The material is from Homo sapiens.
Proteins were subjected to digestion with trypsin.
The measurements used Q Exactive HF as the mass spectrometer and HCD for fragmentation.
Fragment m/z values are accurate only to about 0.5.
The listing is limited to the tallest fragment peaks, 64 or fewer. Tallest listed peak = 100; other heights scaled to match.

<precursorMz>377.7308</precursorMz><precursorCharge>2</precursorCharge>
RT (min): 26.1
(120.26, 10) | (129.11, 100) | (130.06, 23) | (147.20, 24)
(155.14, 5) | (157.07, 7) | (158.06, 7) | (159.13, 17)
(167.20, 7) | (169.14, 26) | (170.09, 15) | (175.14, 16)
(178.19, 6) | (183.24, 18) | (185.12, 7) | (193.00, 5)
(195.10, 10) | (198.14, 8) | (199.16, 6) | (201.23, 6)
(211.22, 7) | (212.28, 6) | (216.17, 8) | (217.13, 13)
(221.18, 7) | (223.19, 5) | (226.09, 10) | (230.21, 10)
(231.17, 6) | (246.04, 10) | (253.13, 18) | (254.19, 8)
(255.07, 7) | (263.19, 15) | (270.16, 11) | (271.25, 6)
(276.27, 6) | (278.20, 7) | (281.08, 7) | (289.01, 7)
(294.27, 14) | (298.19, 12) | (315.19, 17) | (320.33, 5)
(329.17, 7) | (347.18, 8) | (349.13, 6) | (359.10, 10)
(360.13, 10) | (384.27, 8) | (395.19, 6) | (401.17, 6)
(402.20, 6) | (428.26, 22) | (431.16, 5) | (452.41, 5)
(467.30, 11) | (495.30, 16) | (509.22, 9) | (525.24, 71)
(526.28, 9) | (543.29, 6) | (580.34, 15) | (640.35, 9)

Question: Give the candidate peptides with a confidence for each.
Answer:
  KTPGPVR (confidence 0.95)

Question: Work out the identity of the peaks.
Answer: y1 (175.14), y4 (428.26), y5 (525.24), y5²⁺ (263.19), b2 (230.21), b4 (384.27), b6 (580.34), y1-H2O (157.07), y1-NH3 (158.06), y5 M+1 (526.28)

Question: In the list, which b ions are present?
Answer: b2, b4 and b6.

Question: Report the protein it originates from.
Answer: WAS/WASL-interacting protein family member 2 (WIPF2, Q8TF74), residues 286 to 292.

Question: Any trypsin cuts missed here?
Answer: 1, namely after K1.